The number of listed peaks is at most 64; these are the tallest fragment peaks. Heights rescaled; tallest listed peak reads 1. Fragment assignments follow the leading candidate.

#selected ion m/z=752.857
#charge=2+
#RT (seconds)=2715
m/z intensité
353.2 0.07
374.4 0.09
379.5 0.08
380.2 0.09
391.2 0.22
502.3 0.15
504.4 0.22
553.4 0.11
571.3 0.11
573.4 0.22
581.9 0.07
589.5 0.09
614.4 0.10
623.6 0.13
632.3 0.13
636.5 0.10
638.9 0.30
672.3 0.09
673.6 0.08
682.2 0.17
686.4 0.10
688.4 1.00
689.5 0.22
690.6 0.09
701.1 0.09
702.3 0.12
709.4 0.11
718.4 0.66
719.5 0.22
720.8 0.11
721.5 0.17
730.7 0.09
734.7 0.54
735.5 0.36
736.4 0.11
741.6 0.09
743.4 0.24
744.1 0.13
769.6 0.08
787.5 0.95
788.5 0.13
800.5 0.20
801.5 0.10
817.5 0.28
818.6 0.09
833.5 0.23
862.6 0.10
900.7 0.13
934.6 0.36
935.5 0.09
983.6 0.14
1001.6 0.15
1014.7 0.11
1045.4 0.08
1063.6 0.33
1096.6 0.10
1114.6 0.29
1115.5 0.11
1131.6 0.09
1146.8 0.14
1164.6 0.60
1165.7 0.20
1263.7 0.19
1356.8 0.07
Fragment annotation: 374.4 -> y3 +QAR, 502.3 -> y4 +Q, 573.4 -> y5 +A, 688.4 -> y6 +D, 787.5 -> y7 +V, 1014.7 -> y9 +NL, 638.9 -> y11++ +DM[+15.9949], 718.4 -> b6, 817.5 -> b7 +V, 1131.6 -> b10 +DAQ, 769.6 -> y7-H2O, 800.5 -> b7-NH3, 744.1 -> p-H2O++, 689.5 -> y6 isotope, 719.5 -> b6 isotope, 788.5 -> y7 isotope, 801.5 -> b7-NH3 isotope, 818.6 -> b7 isotope
Putative IDs:
1. DIDM[+15.9949]NLVDAQQAR [confident, 99%]
Mods: oxidation on M4
Molecular formula: C60H101N19O24S
Bonds covered: 7 of 12
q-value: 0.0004
Precursor neutral mass: 1503.699 Da
Order not fixed by the main ion series: D1-I2, D3-M4, N5-L6, Q11-R13

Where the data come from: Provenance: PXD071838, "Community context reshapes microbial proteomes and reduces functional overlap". Peptides were produced with trypsin as the protease. Fragmentation mode: CID. MS2 resolution: low (0.5 m/z tolerance).